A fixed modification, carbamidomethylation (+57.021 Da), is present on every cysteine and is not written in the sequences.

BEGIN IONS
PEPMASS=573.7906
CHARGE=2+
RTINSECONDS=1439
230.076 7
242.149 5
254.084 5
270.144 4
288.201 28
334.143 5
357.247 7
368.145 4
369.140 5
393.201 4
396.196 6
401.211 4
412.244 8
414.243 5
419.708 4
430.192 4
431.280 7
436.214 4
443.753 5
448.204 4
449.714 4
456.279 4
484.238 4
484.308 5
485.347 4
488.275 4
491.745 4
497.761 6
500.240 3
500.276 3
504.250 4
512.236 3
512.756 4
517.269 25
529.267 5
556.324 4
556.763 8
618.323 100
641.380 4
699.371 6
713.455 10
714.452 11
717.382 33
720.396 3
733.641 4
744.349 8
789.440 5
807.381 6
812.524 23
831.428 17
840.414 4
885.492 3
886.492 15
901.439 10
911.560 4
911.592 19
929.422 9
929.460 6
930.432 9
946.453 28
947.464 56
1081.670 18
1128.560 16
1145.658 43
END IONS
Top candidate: SLDNVTNDIR
Confidence in the match: 50%
Close rivals: SLDNVTNDLR (50%)
I/L variants: identical fragment masses.
Marked peaks (first sequence):
* 288.201 = y2
* 430.192 = b4
* 500.240 = y4-NH3
* 512.236 = b5-NH3
* 517.269 = y4
* 529.267 = b5
* 618.323 = y5
* 699.371 = y6-H2O
* 717.382 = y6
* 744.349 = b7
* 831.428 = y7
* 929.422 = y8-NH3
* 930.432 = y8-NH3 iso1
* 946.453 = y8
Probably co-isolated: SM(ox)VVLDKPIK (2+, m/z 573.33): b3 334.143, y3 357.247, y6 713.455, y7 812.524, y8 911.592

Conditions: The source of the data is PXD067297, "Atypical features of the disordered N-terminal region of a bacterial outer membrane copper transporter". Biological source: Caulobacter vibrioides NA1000. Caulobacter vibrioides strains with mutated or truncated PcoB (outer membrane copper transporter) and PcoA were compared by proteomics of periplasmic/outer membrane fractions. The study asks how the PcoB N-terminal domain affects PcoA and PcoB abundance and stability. Recorded for this sample: strain: NA1000; medium: PYE. Proteins were proteolysed with trypsin. What were the spectra measured on? timsTOF Pro.